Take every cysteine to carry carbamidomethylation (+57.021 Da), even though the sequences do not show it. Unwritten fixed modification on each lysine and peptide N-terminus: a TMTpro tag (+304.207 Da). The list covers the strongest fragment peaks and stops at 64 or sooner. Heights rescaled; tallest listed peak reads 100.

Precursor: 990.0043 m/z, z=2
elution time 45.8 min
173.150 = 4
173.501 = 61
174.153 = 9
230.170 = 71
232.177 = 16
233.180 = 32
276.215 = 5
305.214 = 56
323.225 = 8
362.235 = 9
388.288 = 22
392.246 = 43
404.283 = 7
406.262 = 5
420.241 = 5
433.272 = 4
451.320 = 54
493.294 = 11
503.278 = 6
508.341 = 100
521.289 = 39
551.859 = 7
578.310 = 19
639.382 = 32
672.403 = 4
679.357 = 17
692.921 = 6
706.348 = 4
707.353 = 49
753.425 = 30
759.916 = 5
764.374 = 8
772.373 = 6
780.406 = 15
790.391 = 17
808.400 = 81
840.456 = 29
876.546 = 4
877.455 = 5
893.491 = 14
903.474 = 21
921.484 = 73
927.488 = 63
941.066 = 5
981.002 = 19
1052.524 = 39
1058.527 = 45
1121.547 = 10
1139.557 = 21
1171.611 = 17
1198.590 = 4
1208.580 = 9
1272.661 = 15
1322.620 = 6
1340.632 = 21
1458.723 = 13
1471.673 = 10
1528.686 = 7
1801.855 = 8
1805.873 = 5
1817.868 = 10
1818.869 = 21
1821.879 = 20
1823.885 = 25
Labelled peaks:
  451.320 y1
  508.341 y2
  639.382 y3
  753.425 y4
  840.456 y5
  927.488 y6
  1058.527 y7
  1171.611 y8
  1272.661 y9
  1458.723 y11
  392.246 b1
  521.289 b2
  578.310 b3
  707.353 b4
  808.400 b5
  921.484 b6
  1052.524 b7
  1139.557 b8
  1340.632 b10
  1471.673 b11
  1528.686 b12
  503.278 b2-H2O
  790.391 b5-H2O
  903.474 b6-H2O
  1121.547 b8-H2O
  1208.580 b9-H2O
  1322.620 b10-H2O
  493.294 a2
  679.357 a4
  780.406 a5
  893.491 a6
  981.002 precursor-H2O++
  305.214 whole tag
Sequences that fit: {"SEGETIMSSNMGK": 0.99}
Chemical formula: C69[13C]14H141N17[15N]4O29S2 | Monoisotopic mass: 1977.9997 Da | Mass error: -2.8 ppm | Intensity explained: 71% | Backbone bonds with an ion: 12 of 12 | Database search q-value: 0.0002 | Source protein: Coatomer subunit delta (Arcn1, Q66H80) | Neutral mass: 1977.994 Da

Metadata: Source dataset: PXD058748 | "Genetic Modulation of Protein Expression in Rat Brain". This one is from Rattus norvegicus. Sample details: material: whole brain. Proteolytic enzyme: trypsin. Setup: Orbitrap Fusion, HCD.